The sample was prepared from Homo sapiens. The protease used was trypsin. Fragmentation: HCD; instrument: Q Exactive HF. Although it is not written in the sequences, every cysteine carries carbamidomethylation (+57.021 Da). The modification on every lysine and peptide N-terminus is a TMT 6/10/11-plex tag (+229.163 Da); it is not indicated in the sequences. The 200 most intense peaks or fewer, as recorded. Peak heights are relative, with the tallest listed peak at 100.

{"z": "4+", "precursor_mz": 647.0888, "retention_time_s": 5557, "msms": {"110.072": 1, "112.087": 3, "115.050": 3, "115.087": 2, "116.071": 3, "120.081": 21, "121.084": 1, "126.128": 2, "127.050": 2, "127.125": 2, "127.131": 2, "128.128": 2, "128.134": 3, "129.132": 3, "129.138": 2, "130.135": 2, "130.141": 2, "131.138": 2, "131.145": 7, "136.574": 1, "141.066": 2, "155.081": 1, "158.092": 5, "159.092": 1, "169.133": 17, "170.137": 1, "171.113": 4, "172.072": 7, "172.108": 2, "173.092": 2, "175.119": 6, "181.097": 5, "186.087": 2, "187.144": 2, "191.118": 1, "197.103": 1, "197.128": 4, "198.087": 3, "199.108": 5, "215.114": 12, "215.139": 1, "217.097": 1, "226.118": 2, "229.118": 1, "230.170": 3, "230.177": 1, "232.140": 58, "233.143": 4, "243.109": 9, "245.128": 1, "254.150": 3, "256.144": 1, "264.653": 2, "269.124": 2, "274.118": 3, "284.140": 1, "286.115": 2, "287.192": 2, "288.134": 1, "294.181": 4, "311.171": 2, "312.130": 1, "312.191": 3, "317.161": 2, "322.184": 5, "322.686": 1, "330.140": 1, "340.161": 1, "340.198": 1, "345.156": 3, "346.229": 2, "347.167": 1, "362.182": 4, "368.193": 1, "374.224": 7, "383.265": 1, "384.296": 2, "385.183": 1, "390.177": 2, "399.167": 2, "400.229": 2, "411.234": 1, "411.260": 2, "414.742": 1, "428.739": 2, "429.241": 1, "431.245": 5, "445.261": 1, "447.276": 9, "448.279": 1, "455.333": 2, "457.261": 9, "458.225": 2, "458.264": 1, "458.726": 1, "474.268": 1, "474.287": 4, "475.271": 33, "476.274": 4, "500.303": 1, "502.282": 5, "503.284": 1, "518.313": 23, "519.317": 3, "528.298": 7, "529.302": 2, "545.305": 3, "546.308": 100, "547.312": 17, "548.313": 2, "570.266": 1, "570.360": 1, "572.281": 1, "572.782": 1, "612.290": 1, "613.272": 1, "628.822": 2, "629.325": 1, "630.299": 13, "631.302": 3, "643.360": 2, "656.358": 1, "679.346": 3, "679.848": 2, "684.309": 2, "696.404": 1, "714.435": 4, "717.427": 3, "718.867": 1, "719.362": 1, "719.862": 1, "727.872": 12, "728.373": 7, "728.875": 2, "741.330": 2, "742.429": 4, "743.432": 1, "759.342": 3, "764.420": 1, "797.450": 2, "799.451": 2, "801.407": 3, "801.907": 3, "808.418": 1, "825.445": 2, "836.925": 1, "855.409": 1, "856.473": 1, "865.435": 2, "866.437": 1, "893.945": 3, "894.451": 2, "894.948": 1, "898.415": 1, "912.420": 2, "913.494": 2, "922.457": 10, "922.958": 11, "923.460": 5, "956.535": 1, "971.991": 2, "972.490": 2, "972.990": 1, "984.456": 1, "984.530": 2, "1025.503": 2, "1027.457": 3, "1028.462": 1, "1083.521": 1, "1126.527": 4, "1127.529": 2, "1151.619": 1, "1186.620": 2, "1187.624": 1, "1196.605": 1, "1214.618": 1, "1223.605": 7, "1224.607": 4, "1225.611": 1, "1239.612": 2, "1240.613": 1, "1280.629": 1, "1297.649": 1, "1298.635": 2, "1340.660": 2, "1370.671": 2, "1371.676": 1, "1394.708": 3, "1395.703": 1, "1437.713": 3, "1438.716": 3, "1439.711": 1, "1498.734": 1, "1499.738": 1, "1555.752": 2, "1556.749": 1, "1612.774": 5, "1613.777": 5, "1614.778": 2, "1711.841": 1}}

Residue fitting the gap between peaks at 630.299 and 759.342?
The spacing of 129.043 matches glutamate (E), whose residue mass is 129.043.

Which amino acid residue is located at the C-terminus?
Arginine, R.

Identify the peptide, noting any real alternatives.
GSTAPVGGGAFPTIVEREPWDGR
Estimated probability: 0.99

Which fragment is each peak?
546.308 = b4, 232.140 = y2, 475.271 = b3, 518.313 = a4, 120.081 = immonium F, 547.312 = b4 13C, 169.133 = PV-CO internal, 630.299 = y5, 215.114 = y2-NH3, 727.872 = y12++, 922.958 = y17++ 13C, 922.457 = y17++, 447.276 = a3, 457.261 = b3-H2O, 243.109 = GGGA internal, 131.145 = reporter ion, 728.373 = y12++ 13C, 374.224 = b2, 172.072 = GGG internal, 528.298 = b4-H2O, 175.119 = y1, 181.097 = PT-H2O internal, 199.108 = PT internal, 158.092 = y1-NH3, 923.460 = y17++ 13C2, 476.274 = b3 13C, 742.429 = b6, 714.435 = a6, 171.113 = PT-CO internal, 197.128 = PV internal, 1126.527 = y9-NH3, 233.143 = y2 13C, 294.181 = PTI-H2O internal, 519.317 = a4 13C, 230.170 = intact tag, 1437.713 = y12-NH3, 631.302 = y5 13C, 801.407 = y13++, 679.346 = y11++, 115.050 = GG internal, 312.191 = PTI internal, 1438.716 = y12-NH3 13C, 801.907 = y13++ 13C, 254.150 = PVG internal, 128.134 = reporter ion, 129.132 = reporter ion, 1027.457 = y8-NH3, 893.945 = y16++, 112.087 = immonium R-NH3, 759.342 = y6, 128.128 = reporter ion, 728.875 = y12++ 13C2, 127.125 = reporter ion, 894.451 = y16++ 13C, 130.135 = reporter ion, 458.225 = y7++, 1340.660 = y11-NH3, 913.494 = b9, 126.128 = reporter ion, 1127.529 = y9-NH3 13C, 287.192 = b1, 548.313 = b4 13C2, 187.144 = TI-CO internal, 346.229 = a2, 984.530 = b10, 865.435 = y15++, 971.991 = y18++, 628.822 = y10++, 131.138 = reporter ion, 741.330 = y6-H2O, 130.141 = reporter ion, 186.087 = GGA internal, 643.360 = b5, 129.138 = reporter ion, 679.848 = y11++ 13C, 1239.612 = y10-NH3, 799.451 = b7, 173.092 = TA internal, 972.490 = y18++ 13C, 399.167 = PWD internal, 311.171 = PVGG internal, 411.260 = PTIV internal, 529.302 = b4-H2O 13C, 127.131 = reporter ion, 898.415 = y7-NH3, 347.167 = y3, 458.264 = b3-H2O 13C, 613.272 = y5-NH3, 284.140 = PW internal, 894.948 = y16++ 13C2, 629.325 = y10++ 13C, 170.137 = PV-CO internal 13C, 696.404 = PTIVER internal, 256.144 = PW-CO internal, 572.281 = y9++, 956.535 = a10, 743.432 = b6 13C, 972.990 = y18++ 13C2, 215.139 = TI internal, 1028.462 = y8-NH3 13C, 121.084 = immonium F 13C, 330.140 = y3-NH3, 155.081 = TA-H2O internal, 572.782 = y9++ 13C, 718.867 = y12-H2O++, 448.279 = a3 13C, 1711.841 = y15-H2O, 719.362 = y12-H2O++ 13C, 1240.613 = y10-NH3 13C, 229.118 = VE internal, 1439.711 = y12-NH3 13C2, 836.925 = y14++, 458.726 = y7++ 13C, 368.193 = PVGGG internal, 159.092 = immonium W, 856.473 = b8, 719.862 = y12-H2O++ 13C2, 612.290 = y5-H2O, 245.128 = FP internal

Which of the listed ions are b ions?
b1, b2, b3, b4, b5, b6, b7, b8, b9 and b10.

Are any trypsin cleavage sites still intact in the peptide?
1 (after R17).

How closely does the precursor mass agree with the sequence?
Calc. m/z 647.0882, error +0.9 ppm.